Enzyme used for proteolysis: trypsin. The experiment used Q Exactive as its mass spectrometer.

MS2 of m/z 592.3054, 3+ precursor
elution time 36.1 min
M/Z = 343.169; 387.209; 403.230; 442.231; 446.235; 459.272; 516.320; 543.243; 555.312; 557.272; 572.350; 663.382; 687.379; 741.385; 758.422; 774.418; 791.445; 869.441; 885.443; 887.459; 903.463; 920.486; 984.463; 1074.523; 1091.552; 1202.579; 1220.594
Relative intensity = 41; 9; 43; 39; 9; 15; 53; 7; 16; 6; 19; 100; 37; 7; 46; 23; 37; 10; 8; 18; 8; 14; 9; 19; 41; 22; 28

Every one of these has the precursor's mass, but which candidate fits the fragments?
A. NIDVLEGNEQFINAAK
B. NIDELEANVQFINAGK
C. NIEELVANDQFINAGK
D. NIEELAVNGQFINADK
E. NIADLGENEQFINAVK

Answer A: NIDVLEGNEQFINAAK.

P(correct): 99%
Assignments:
y4 403.230
b4 442.231
y5 516.320
b5 555.312
y6 663.382
b7 741.385
y7-NH3 774.418
y7 791.445
y8-NH3 903.463
y8 920.486
b9 984.463
y10-NH3 1074.523
y10 1091.552
y11-H2O 1202.579
y11 1220.594